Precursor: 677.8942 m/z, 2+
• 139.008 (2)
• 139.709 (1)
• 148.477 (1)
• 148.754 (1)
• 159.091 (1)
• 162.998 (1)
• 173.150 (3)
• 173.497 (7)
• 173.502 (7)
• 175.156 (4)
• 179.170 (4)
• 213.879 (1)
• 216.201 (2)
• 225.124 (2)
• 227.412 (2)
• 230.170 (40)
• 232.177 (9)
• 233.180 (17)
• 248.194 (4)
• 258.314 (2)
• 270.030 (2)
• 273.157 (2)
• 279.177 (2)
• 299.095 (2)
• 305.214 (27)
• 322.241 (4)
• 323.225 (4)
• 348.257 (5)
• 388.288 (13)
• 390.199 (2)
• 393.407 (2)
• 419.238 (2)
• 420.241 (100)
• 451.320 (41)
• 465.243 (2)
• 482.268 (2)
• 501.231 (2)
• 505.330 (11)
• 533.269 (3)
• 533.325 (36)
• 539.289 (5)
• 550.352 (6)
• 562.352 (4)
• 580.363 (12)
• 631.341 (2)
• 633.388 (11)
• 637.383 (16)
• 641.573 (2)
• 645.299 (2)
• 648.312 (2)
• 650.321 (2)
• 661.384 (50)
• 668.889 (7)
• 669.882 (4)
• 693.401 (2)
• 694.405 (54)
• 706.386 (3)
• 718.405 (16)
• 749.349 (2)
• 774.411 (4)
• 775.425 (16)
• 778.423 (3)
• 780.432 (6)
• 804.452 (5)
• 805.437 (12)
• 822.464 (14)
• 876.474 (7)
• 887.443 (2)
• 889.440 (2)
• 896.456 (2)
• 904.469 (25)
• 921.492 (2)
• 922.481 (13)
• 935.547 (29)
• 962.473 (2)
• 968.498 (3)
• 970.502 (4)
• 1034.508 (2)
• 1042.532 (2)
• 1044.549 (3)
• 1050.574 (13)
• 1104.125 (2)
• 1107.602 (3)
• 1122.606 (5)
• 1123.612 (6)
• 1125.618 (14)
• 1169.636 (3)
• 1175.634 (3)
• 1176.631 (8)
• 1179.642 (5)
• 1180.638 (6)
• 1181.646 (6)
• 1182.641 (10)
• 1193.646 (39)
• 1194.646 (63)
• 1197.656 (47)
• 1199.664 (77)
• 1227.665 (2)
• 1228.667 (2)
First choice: (+304.21)-DLQGGEK(+304.21)
Confidence: 99%
Formula: C46[13C]14H101N11[15N]4O19; Error: -0.8 ppm; Share of listed intensity explained: 47%; Source protein: Synaptotagmin-2 (Syt2, P29101); Residues: 262-268; Species: Rattus norvegicus; Observed mass: 1353.774 Da; Order not shown by the fragments: none
Identified fragments: cleaved tag 305.21, b1 420.24, y1 451.32, a2 505.33, b2 533.33, y2-H2O 562.35, y2 580.36, a3 633.39, y3 637.38, b3 661.38, p-H2O 2+ 668.89, y4 694.41, b4 718.41, b5 775.43, y5-H2O 804.45, y5-NH3 805.44, y5 822.46, a6 876.47, b6-NH3 887.44, b6 904.47, y6 935.55

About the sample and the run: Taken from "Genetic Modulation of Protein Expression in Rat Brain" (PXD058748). Taxon: Rattus norvegicus. The proteins were cleaved with trypsin. How were the spectra acquired? On Orbitrap Fusion, using HCD.